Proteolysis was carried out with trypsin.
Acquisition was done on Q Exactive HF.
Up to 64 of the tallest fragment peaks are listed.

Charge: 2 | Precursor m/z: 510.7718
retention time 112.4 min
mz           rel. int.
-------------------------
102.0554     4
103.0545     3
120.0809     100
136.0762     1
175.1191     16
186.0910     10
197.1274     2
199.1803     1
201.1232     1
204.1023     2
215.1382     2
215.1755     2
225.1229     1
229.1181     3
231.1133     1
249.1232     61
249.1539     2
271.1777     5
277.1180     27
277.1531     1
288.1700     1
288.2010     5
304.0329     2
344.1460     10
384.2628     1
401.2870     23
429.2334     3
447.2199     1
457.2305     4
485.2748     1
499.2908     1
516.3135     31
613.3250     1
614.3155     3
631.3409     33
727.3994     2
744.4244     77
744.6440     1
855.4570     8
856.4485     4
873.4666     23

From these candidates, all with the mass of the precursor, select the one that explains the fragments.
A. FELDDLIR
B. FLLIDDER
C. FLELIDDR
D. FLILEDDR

Selected: A, FELDDLIR. Match counts for b and y ions: 8 for A, 2 for B, 3 for C and 2 for D.

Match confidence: 99%
Peak identities: E immonium at 102.0554, F immonium at 120.0809, y1 at 175.1191, internal LD-CO at 201.1232, internal LD at 229.1181, a2 at 249.1232, y2-NH3 at 271.1777, b2 at 277.1180, y2 at 288.2010, internal LDD at 344.1460, y3-NH3 at 384.2628, y3 at 401.2870, internal LDDL at 457.2305, y4-NH3 at 499.2908, y4 at 516.3135, y5-H2O at 613.3250, y5-NH3 at 614.3155, y5 at 631.3409, y6-NH3 at 727.3994, y6 at 744.4244, y7-H2O at 855.4570, y7-NH3 at 856.4485, y7 at 873.4666